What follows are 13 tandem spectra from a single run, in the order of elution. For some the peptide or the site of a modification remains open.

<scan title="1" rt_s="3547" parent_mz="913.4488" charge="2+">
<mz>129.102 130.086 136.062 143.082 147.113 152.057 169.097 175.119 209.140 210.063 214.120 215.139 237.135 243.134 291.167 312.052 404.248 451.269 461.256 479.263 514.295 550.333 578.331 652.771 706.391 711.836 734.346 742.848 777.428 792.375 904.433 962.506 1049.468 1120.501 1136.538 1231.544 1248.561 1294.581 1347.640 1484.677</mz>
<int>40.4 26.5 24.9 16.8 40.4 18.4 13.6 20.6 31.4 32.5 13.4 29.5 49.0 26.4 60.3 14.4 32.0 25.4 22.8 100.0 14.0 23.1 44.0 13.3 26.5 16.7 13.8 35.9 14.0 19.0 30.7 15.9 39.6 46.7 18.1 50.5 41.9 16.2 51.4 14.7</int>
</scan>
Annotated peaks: b4 (479.263); y3 (291.167); y13 (1347.640); y12-NH3 (1231.544); internal-VH (237.135); y11 (1120.501); b5 (578.331); y12 (1248.561); y1 (147.113); y1-H2O (129.102); y10 (1049.468); y14++ (742.848); y4 (404.248); internal-VH-CO (209.140); prec-H2O++ (904.433); a2 (215.139); b6 (706.391); y1-NH3 (130.086); b2 (243.134); a4 (451.269); a5 (550.333); b4-H2O (461.256); y15++ (792.375); b13++ (711.836); b12 (1294.581); b9 (962.506); y14 (1484.677); y5-H2O (514.295); b7 (777.428); y14-NH3++ (734.346)
Sequence: EIVHVQAGQC(cam)GN(deam)QIGSK, very likely
Bond coverage: 11 of 16
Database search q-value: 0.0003

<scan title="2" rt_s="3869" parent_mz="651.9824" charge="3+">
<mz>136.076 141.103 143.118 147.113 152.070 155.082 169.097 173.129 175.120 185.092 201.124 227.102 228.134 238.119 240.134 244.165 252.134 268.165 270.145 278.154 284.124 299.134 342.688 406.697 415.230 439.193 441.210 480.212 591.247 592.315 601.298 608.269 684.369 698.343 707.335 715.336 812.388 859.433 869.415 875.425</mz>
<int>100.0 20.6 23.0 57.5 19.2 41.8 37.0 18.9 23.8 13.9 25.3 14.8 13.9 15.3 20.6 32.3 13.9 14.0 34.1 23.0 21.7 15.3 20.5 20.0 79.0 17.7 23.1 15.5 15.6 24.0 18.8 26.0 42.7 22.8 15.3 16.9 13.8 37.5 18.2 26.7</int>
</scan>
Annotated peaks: y4 (415.230); y1 (147.113); b2 (155.082); b10 (859.433); b7 (592.315); internal-GPE (284.124); y8++ (406.697); y6 (601.298); y9 (869.415); y7 (715.336); b3 (268.165); y8 (812.388)
Sequence: GPLGPP(ox)GPP(ox)GPEGPNGEPGNK, toss-up

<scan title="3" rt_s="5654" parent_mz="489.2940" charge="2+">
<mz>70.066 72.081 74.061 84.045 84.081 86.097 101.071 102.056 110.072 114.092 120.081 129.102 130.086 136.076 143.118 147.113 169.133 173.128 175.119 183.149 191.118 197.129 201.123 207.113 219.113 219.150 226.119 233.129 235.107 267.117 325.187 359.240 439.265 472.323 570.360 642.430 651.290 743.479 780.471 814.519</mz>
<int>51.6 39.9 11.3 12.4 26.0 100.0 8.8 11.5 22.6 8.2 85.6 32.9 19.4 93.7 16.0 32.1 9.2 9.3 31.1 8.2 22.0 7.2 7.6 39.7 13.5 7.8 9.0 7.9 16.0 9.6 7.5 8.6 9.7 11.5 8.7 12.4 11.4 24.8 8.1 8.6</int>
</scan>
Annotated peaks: imm. L/I (86.097); imm. Y (136.076); a2 (207.113); y1 (175.119); y7 (743.479); b2 (235.107); y6 (642.430); y4 (472.323); imm. T (74.061); y3 (359.240); y8 (814.519)
Sequence: YATGLLLAR, near certain
Bond coverage: 6 of 8
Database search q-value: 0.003
Species: Caenorhabditis elegans

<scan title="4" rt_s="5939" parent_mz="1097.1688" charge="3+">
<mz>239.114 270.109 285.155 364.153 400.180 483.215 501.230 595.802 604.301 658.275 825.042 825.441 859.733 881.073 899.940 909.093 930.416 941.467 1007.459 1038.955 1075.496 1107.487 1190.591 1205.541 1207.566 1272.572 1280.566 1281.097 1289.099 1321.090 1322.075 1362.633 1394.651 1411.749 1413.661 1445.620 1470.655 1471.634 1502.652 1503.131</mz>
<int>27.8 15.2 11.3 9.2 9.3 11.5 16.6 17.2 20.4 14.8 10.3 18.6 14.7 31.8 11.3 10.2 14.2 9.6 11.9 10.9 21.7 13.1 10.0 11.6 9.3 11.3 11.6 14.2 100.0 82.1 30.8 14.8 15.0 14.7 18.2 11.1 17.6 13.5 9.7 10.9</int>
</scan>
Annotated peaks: y23-CH4SO++ (1289.099); y23++ (1321.090); b10 (1075.496); b5 (501.230); y24++ (1394.651); y24-CH4SO++ (1362.633); y19++ (1107.487); b5-H2O (483.215); y22++ (1272.572); y16++ (899.940); b3 (285.155); y18++ (1038.955); y26++ (1502.652); b4 (400.180); internal-DTF (364.153)
Sequence: ANVDTFPAC(cam)VHMM(ox)SNEREHLSSEALEAAR selected as M+1, toss-up; else ANVDTFPAC(cam)VHM(ox)MSNEREHLSSEALEAAR selected as M+1, toss-up
The site of the modification is ambiguous.
Species: Caenorhabditis elegans

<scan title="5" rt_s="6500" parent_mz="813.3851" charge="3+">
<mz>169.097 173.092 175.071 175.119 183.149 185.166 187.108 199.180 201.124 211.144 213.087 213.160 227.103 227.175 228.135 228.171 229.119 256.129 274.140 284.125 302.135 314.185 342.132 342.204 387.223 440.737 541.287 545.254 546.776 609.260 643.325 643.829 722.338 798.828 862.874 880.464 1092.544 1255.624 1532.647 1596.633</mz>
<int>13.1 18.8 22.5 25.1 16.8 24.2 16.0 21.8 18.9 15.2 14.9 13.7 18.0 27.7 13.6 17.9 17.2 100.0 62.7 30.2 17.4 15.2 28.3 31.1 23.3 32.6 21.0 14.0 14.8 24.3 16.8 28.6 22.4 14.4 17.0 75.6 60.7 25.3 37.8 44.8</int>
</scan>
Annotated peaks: b3-H2O (256.129); b3 (274.140); y13 (1596.633); y13-CH4SO (1532.647); internal-ILD (342.204); y5 (609.260); b4 (387.223); b2 (175.071); y6 (722.338); y14++ (862.874); y13++ (798.828); y5-CH4SO (545.254)
Sequence: SSVILDVKPW(ox)DDETDLGEM(ox)EK, long shot; else SSVILDVKP(ox)WDDETDLGEM(ox)EK, long shot
The site of the modification is ambiguous.

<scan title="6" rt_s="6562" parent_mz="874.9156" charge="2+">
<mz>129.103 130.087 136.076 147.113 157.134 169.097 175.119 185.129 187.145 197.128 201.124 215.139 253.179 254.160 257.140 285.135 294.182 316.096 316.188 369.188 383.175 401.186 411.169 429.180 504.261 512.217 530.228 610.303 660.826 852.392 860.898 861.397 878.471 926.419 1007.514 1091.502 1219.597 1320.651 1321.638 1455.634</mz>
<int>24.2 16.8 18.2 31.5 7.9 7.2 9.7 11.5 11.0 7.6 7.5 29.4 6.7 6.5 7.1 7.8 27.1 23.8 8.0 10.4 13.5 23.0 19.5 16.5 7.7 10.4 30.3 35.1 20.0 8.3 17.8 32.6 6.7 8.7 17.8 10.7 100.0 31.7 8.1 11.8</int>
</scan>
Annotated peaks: y10 (1219.597); y10++ (610.303); y11 (1320.651); y1 (147.113); b5 (530.228); internal-TI (215.139); y2 (294.182); y1-H2O (129.103); b3 (316.096); a4 (401.186); y11++ (660.826); b4-H2O (411.169); y8 (1007.514); y1-NH3 (130.087); b4 (429.180); b13 (1455.634); internal-TI-CO (187.145); b5-H2O (512.217); internal-TIT (316.188); y8++ (504.261); internal-TI-H2O (197.128); y7 (878.471)
Sequence: C(pyrocam)ATITPDEARVEEFK, likely

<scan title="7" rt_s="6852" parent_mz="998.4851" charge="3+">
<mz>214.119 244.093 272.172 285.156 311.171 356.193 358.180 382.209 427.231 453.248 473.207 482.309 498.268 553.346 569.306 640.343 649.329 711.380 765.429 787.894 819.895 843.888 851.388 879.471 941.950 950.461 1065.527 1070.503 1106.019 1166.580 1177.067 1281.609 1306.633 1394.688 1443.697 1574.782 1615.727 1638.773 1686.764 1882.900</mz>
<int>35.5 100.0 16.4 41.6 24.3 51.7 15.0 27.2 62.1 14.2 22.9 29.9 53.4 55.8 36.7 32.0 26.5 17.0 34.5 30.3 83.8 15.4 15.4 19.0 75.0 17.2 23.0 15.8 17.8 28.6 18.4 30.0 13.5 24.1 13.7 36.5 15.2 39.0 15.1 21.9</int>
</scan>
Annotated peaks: internal-EN (244.093); y18++ (941.950); b6 (427.231); b7 (498.268); b5 (356.193); b4 (285.156); b8 (569.306); b3 (214.119); b9 (640.343); y6 (649.329); y18 (1882.900); y24++ (1177.067); y22++ (1106.019); y9 (950.461); b10 (711.380); y21++ (1070.503); y8 (851.388); y16++ (843.888); y15 (1615.727); y16 (1686.764); y13 (1443.697); y12 (1306.633)
Sequence: AAAAAAAAAAAAAADPVAGDHENIVSDSTQASR selected as M+1, near certain
Bond coverage: 18 of 32
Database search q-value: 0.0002
Species: Caenorhabditis elegans

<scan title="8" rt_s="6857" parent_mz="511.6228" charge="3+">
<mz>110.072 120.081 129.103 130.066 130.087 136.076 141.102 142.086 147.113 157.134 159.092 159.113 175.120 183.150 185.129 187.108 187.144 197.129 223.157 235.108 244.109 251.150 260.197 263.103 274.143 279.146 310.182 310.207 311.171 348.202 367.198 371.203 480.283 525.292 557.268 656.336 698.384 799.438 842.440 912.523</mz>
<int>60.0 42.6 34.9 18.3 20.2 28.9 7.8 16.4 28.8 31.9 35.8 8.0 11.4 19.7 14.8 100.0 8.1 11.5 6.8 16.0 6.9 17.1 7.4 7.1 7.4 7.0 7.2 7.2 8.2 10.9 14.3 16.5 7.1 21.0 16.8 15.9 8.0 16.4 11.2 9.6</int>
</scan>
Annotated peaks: imm. H (110.072); imm. F (120.081); y1-H2O (129.103); imm. Y (136.076); y1 (147.113); y9++ (525.292); y1-NH3 (130.087); y7 (799.438); y3 (367.198); internal-PIH (348.202); y8 (912.523); b5++ (311.171); y6 (698.384); b2 (274.143); y2 (310.182); y4 (480.283)
Sequence: SK(cm)PIHLTAFLGYK, likely

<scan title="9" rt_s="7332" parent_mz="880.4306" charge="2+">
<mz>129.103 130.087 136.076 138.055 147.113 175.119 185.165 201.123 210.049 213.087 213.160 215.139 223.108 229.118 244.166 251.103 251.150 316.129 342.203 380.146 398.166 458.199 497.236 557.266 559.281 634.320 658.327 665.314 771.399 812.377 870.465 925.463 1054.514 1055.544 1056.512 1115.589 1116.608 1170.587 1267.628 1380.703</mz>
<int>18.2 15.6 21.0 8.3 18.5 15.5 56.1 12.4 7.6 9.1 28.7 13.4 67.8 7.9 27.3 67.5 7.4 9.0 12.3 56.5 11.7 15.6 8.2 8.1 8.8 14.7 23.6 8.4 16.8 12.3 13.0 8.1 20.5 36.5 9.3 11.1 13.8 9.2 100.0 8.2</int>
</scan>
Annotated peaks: y12 (1267.628); a2 (223.108); b2 (251.103); b3 (380.146); internal-VI-CO (185.165); y10 (1055.544); internal-VI (213.160); y6 (658.327); imm. Y (136.076); y7 (771.399); y4 (458.199); y1 (175.119); y12++ (634.320); internal-IT (215.139); y8 (870.465); internal-TV (201.123); internal-PDGQ (398.166); y11 (1170.587); internal-PD (213.087); y13 (1380.703); internal-PDGQV (497.236); y5 (557.266)
Sequence: SYELPDGQVITVGN(-nh3)ER, likely

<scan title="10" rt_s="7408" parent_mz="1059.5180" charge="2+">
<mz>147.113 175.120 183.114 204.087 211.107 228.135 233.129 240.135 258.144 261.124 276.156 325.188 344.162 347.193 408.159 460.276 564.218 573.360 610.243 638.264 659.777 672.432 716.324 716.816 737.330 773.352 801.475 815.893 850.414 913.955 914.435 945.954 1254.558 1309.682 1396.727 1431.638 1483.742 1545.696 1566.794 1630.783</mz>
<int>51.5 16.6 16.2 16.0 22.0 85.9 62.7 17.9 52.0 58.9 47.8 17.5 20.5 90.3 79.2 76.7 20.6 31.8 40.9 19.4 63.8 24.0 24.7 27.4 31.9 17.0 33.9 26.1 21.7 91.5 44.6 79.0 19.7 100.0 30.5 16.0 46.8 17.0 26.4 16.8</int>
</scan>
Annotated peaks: none made
Sequence: not identified

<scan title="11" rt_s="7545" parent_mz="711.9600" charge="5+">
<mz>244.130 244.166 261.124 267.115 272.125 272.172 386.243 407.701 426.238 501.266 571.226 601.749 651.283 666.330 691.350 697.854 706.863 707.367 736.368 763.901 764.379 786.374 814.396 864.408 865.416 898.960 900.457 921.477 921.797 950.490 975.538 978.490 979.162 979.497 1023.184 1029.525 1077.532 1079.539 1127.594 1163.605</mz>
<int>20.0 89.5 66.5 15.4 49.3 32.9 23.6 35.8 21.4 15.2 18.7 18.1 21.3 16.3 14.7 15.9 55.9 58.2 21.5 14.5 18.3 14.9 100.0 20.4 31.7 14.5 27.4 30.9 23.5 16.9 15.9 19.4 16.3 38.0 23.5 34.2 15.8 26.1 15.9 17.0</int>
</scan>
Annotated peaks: y8 (814.396); y2 (244.166); internal-SSP (272.125); y27+++ M+1 (979.497); y8++ (407.701); y10 (1029.525); y17++ (900.457); y4 (386.243); y14++ (736.368); y27+++ (979.162); y21++ (1127.594); y5 (501.266)
Sequence: INPYMSSPC(cam)HIEVILAEKEDVVSKPTDDAAPK selected as M+2, very likely
Bond coverage: 9 of 31
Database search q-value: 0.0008
Species: Caenorhabditis elegans

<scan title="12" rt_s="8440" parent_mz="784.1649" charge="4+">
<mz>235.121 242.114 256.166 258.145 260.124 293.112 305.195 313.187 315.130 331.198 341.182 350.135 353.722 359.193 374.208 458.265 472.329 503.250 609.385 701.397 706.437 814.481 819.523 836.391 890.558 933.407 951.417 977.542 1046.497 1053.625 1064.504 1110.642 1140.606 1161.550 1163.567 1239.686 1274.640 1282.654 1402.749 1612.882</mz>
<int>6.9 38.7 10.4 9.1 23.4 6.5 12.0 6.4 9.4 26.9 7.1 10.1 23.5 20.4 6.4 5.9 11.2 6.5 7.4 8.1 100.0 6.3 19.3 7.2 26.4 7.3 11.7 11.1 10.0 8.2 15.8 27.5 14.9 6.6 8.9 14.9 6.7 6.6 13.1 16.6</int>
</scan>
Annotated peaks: y6 (706.437); b3-H2O (242.114); y10 (1110.642); a4 (331.198); y8 (890.558); y6++ (353.722); b3 (260.124); b4 (359.193); y7 (819.523); y14 (1612.882); y11 (1239.686); y12 (1402.749); y5++ (305.195); y4 (472.329); internal-GVV (256.166); internal-YEG (350.135); internal-TGV (258.145); y9 (1053.625); y5 (609.385); b4-H2O (341.182); internal-PH (235.121); internal-PIYE (503.250); internal-YE (293.112); internal-PIY (374.208); b5 (458.265)
Sequence: TTGVVLDSGD(-h2o)GVTHTVPIYEGYALPHAILR, long shot; else TTGVVLD(-h2o)SGDGVTHTVPIYEGYALPHAILR, long shot; else TTGVVLDS(-h2o)GDGVTHTVPIYEGYALPHAILR, long shot
The site of the modification is ambiguous.

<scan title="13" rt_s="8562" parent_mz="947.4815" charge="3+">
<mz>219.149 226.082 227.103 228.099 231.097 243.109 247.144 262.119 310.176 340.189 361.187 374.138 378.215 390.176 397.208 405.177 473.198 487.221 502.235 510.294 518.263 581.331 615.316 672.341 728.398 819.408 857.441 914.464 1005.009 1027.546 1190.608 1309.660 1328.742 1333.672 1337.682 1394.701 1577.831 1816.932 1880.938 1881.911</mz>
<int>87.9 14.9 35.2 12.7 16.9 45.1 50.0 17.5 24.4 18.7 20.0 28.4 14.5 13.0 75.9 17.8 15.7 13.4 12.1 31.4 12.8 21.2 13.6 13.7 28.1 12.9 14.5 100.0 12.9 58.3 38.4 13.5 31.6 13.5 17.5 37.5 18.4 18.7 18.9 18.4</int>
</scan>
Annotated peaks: y8 (914.464); a2 (219.149); y3 (397.208); y9 (1027.546); b2 (247.144); internal-NQ (243.109); y10 (1190.608); y12 (1394.701); internal-PE (227.103); y4 (510.294); internal-PEM(ox) (374.138); y6 (728.398); y2 (310.176); y5 (581.331); b3 (361.187); internal-GEFA (405.177); y11 (1337.682); internal-FN (262.119); internal-TE (231.097); internal-NQTE (473.198); y7 (857.441); internal-PEM(ox)I (487.221); internal-FNQ (390.176); y17++ (1005.009); y14-NH3++ (819.408); internal-KPEM(ox) (502.235)
Sequence: VFNQTEIKPEM(ox)IGFYLGEFAISYK, very likely; else VFNQTEIKP(ox)EMIGFYLGEFAISYK, long shot
The site of the modification is ambiguous.
Bond coverage: 14 of 23
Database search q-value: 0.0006
Species: Caenorhabditis elegans

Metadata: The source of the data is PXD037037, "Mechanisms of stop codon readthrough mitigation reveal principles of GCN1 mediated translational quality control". Species in the dataset: Caenorhabditis elegans and Homo sapiens. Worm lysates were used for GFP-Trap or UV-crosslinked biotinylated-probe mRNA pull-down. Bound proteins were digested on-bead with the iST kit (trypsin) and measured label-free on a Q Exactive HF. The sample was digested using trypsin. How were the spectra acquired? On Q Exactive HF, using HCD.